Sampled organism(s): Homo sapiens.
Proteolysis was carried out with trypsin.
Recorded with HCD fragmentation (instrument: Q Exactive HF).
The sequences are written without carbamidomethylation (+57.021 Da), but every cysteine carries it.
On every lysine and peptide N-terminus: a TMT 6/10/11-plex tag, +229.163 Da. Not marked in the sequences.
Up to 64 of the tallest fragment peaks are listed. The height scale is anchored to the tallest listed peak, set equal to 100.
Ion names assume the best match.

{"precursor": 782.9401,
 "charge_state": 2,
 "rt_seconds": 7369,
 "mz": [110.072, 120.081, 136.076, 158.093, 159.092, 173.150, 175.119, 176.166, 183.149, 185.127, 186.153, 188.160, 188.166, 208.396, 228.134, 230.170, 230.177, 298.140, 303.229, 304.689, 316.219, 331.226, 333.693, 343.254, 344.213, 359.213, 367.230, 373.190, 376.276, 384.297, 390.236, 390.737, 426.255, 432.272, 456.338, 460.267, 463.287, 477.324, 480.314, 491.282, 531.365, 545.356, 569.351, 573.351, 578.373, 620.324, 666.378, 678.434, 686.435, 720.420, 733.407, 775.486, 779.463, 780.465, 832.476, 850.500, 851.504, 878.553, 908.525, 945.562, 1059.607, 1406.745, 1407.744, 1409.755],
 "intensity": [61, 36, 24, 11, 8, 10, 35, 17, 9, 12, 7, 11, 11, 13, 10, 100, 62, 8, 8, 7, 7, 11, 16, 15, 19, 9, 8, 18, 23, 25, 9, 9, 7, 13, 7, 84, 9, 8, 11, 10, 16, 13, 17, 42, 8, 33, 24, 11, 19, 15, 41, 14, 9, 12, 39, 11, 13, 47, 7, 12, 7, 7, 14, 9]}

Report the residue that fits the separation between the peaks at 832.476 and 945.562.
Spacing 113.086 -> leucine or isoleucine (L/I), residue mass 113.084.

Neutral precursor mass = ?
The value is 1563.866 Da, the product of (m/z − 1.00728) and 2.

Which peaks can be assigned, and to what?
{"175.119": "y1 +R", "344.213": "b1 +N", "491.282": "b2 +F", "620.324": "b3 +E", "733.407": "b4 +L", "832.476": "b5 +V", "945.562": "b6 +I", "1059.607": "b7 +N", "158.093": "y1-NH3", "316.219": "a1", "463.287": "a2", "120.081": "immonium F", "230.170": "tag ion"}

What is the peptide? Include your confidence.
NFELVINLSMR [99%]